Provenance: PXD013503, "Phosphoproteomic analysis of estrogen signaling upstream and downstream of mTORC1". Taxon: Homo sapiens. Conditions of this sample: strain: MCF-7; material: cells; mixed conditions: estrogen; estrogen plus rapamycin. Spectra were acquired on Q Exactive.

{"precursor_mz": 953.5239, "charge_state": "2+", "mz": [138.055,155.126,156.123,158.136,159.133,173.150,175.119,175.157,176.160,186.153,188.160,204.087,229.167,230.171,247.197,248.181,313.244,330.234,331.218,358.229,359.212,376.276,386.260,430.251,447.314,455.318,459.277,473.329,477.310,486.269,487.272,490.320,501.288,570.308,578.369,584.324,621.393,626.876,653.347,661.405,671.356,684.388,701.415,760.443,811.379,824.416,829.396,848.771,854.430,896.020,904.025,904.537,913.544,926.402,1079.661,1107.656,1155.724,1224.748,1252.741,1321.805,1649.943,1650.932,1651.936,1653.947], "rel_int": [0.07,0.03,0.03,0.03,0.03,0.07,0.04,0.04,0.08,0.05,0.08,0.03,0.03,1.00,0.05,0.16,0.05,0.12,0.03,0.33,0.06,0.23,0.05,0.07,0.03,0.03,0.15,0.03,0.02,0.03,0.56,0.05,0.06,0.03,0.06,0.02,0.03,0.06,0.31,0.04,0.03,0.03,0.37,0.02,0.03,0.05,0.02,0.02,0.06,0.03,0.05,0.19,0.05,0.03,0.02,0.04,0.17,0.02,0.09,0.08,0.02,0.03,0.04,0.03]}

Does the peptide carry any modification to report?
Yes. Reportable: a TMT 6/10/11-plex tag on the N-terminus, phosphorylation on S4, a TMT 6/10/11-plex tag on K6 and a TMT 6/10/11-plex tag on K10.

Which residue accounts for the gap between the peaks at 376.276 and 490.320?
The residue mass of asparagine (N) is 114.043, which matches the gap of 114.044.

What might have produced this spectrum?
- [+229.1629]-QEPS[+79.9663]PK[+229.1629]PNNK[+229.1629], confident

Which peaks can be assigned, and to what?
intact tag (230.171); b2 (487.272); y4 (701.415); b1 (358.229); b4-H3PO4 (653.347); y1 (376.276); prec-H3PO4 2+ (904.537); y6 (1155.724); a2 (459.277); a1 (330.234); y8-H3PO4 (1321.805); y6 2+ (578.369); y2 (490.320); y8-H3PO4 2+ (661.405); b6-H3PO4 (1107.656); internal PK[+229.1629] (455.318); y4-NH3 (684.388); b3 (584.324); y7-H3PO4 (1224.748)

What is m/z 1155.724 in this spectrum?
Assignment for m/z 1155.724: y6, i.e. the last 6 residues (PKPNNK), charge 1+.

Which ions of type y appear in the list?
y1, y2, y4 and y6.

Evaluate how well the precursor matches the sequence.
Against the calculated m/z of 953.5238, the error is +0.1 ppm.